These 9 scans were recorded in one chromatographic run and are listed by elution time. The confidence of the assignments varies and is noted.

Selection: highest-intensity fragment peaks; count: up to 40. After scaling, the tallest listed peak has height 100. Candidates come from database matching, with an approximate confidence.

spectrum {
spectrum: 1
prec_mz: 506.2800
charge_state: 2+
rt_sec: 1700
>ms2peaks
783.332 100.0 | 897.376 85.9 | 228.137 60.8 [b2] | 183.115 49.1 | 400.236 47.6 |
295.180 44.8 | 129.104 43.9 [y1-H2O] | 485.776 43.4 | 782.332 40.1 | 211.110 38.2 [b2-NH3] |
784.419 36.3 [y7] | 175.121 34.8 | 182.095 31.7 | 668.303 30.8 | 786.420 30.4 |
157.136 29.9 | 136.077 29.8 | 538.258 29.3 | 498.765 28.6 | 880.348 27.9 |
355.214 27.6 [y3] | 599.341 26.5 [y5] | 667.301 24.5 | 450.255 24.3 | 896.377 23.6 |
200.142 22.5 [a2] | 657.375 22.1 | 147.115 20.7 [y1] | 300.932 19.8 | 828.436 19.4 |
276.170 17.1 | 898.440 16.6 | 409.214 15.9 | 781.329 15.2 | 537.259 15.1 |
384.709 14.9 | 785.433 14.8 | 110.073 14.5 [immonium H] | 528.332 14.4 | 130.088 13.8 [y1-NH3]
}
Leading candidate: LNGQMLHAK
Estimated confidence: 0.99

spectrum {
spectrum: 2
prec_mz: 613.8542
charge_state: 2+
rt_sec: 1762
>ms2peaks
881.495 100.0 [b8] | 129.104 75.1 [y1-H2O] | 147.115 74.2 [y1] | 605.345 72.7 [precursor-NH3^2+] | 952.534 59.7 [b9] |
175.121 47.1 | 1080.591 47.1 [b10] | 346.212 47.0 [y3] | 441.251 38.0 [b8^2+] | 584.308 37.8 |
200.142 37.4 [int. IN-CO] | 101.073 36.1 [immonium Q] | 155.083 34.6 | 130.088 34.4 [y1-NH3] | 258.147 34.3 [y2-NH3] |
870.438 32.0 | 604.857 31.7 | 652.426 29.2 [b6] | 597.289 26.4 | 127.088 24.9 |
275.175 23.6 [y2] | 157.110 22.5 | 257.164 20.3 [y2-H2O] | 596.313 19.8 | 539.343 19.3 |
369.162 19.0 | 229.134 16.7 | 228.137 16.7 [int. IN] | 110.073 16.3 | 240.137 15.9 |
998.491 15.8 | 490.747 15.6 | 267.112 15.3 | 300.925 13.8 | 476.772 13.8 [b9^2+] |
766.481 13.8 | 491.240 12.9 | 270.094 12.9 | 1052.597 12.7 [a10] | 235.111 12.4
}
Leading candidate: RPTALINDAQK
Estimated confidence: 0.90

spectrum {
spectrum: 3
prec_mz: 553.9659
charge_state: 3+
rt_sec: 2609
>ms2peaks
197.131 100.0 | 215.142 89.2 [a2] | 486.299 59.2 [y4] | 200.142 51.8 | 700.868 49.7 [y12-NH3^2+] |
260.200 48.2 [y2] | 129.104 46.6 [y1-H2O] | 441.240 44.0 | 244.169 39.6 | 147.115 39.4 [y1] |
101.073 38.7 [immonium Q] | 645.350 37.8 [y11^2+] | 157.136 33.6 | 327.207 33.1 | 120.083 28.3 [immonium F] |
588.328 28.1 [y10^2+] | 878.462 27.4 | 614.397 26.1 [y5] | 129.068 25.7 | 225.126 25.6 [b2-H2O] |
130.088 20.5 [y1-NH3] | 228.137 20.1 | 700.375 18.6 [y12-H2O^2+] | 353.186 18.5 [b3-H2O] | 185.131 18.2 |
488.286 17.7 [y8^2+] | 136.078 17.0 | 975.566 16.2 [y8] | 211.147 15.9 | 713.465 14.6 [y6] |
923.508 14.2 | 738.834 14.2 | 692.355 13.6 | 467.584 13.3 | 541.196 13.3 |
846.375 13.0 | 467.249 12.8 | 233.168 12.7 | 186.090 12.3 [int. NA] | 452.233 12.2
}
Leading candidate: EIQNAEDFVKPEIK
Estimated confidence: 0.99

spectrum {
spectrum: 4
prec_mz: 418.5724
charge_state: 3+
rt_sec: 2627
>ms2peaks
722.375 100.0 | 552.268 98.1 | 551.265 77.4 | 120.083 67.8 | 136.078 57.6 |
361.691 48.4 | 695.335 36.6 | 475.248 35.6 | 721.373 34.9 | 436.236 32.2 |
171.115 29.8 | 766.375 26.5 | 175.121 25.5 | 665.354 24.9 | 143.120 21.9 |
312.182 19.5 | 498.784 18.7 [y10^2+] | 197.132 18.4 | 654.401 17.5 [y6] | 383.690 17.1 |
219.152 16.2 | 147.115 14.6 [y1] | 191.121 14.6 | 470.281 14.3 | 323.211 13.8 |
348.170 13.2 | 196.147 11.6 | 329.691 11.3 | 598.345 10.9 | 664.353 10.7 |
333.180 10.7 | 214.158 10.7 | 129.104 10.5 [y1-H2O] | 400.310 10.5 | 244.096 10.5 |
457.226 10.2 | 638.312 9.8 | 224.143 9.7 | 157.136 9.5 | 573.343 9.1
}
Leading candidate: GSLGDAVSHGILK
Estimated confidence: 0.90

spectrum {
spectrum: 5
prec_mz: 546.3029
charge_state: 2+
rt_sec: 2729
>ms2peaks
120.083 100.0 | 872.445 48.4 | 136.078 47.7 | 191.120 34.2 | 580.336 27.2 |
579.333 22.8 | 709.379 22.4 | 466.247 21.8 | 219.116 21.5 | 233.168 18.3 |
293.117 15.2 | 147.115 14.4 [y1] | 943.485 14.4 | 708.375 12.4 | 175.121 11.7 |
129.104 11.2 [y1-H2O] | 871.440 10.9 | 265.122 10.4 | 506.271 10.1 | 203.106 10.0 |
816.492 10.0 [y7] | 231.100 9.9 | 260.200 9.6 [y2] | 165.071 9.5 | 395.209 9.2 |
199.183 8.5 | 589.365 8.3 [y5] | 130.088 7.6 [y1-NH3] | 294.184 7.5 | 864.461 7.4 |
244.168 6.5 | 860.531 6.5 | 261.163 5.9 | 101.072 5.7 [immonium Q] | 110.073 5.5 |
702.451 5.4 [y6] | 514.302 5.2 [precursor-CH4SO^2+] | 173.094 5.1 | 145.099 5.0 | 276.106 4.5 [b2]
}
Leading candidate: M(+15.99)QNLSEILK
Estimated confidence: 0.90
Probable second peptide in the scan: FAYEIAGYR (2+, m/z 545.28): y1 175.121, b2 219.116, y3 395.209, y4 466.247, y5 579.333, y6 708.375, y7 871.440

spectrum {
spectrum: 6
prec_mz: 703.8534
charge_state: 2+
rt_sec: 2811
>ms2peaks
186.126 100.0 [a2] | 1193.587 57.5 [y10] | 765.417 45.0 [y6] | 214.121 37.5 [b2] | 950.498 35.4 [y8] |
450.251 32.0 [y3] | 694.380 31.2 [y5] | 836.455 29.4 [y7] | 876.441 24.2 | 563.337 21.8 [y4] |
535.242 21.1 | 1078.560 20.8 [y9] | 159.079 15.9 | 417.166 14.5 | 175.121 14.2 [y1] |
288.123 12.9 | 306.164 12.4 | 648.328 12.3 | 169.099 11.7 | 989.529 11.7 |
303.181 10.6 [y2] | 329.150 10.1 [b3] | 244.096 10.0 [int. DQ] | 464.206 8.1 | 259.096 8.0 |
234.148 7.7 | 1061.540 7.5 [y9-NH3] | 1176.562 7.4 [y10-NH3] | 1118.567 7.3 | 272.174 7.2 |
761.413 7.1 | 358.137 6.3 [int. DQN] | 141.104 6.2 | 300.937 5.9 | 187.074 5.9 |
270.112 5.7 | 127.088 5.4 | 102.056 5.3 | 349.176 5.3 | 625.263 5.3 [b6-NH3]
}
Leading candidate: NVDQNAAMIFQR
Estimated confidence: 0.99
Probable second peptide in the scan: TGEEIDLIADDSK (2+, m/z 703.35): b2 159.079, y2 234.148, b3 288.123, y3 349.176, b4 417.166, y4 464.206, y5 535.242, y6 648.328, y7 761.413, y8 876.441, y9 989.529, y10 1118.567

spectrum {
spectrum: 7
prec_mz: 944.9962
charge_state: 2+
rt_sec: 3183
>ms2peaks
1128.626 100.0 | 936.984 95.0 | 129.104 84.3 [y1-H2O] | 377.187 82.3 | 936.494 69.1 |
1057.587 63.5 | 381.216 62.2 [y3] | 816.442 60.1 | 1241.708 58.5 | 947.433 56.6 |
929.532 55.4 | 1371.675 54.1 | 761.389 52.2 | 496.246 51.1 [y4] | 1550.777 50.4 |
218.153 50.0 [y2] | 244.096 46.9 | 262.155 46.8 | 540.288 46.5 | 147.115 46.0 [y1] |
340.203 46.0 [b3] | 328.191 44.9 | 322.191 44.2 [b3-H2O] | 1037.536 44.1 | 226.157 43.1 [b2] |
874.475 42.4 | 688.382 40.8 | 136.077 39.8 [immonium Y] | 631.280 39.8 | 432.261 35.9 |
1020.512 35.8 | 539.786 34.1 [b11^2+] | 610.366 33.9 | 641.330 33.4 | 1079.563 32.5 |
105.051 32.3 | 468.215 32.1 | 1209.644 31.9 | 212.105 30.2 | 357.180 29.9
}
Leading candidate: KPNPEDAAALAMAIDYAK
Estimated confidence: 0.85
Competing matches: PKNPEDAAALAMAIDYAK - 0.05
The order of two neighbouring residues is in doubt.
Probable second peptide in the scan: QIDQYLAQLQQQGISR (2+, m/z 945.01): y2 262.155, b3 357.180, y4 432.261, y6 688.382, b6 761.389, y7 816.442, y8 929.532, y9 1057.587, y10 1128.626, y11 1241.708

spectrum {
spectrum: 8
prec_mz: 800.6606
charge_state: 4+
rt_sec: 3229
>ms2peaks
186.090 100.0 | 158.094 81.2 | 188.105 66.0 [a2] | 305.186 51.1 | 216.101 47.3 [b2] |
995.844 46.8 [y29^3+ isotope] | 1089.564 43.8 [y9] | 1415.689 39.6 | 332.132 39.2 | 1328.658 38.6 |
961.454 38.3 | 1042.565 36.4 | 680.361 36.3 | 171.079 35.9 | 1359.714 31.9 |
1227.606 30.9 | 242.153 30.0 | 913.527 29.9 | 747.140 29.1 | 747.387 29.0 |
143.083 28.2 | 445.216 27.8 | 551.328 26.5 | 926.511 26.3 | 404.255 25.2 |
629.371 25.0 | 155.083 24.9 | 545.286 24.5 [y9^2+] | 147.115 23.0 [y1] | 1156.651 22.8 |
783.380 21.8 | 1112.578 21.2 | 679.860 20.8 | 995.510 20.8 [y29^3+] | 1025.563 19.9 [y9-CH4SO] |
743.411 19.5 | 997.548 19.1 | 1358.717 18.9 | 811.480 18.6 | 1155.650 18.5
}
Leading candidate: NTPGVTGFLGSHGAGSKPNSLMPEEVDLLM(+15.99)K
Estimated confidence: 0.60
Probable second peptide in the scan: NASTDDANFLFVGTK (2+, m/z 800.40): b2 186.090, y3 305.186, y4 404.255, y5 551.328, y7 811.480

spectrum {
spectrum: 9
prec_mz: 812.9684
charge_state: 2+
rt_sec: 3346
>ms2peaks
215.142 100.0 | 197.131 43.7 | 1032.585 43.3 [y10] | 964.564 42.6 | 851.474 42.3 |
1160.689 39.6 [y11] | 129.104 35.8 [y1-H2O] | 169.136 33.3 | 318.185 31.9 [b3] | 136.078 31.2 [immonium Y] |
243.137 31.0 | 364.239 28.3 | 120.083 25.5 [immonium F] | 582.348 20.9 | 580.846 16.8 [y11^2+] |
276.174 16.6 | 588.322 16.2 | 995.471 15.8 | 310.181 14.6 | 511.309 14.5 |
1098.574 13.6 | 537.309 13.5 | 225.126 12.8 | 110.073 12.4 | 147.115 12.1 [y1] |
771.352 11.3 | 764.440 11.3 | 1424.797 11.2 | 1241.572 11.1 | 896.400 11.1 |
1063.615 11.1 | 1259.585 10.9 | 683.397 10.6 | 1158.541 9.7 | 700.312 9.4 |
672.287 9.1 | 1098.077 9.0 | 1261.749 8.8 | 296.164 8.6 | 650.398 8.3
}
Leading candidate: GLFFKPAIEYAAGLK
Estimated confidence: 0.90

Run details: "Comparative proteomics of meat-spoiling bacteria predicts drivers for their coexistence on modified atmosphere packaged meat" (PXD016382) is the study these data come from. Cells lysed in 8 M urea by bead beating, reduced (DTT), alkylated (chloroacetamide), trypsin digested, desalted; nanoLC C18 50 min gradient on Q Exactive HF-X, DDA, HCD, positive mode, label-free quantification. Experimental condition: material: bacterial cells; medium: meat simulation medium; time: exponential growth phase. Enzyme: trypsin. Precursors were fragmented using HCD; instrument: Q Exactive HF-X.